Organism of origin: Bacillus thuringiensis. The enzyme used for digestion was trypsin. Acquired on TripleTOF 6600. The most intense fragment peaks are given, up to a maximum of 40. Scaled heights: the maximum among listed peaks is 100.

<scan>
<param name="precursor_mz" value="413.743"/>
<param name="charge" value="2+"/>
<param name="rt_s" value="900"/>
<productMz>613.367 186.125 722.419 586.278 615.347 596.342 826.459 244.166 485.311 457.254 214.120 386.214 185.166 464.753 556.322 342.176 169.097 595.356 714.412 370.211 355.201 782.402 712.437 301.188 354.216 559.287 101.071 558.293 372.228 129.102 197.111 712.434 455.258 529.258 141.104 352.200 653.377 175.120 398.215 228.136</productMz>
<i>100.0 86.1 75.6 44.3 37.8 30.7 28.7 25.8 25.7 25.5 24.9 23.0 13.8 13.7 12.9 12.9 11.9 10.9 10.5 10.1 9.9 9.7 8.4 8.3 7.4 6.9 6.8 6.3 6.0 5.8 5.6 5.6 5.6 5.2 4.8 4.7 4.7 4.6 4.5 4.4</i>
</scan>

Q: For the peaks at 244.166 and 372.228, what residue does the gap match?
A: The gap comes to 128.062. The residue that fits is glutamine (Q), residue mass 128.059.

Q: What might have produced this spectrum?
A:
1. NVQLQPK, confident

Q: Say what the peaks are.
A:
y5: 613.367
a2: 186.125
y5-NH3: 596.342
y2: 244.166
y4: 485.311
b2: 214.120
b3: 342.176
int(QLQ): 370.211
y3-NH3: 355.201
y3-H2O: 354.216
imm(Q): 101.071
y3: 372.228
y1-H2O: 129.102
y6: 712.434
b4: 455.258
int(VQ): 228.136

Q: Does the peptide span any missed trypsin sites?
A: Zero.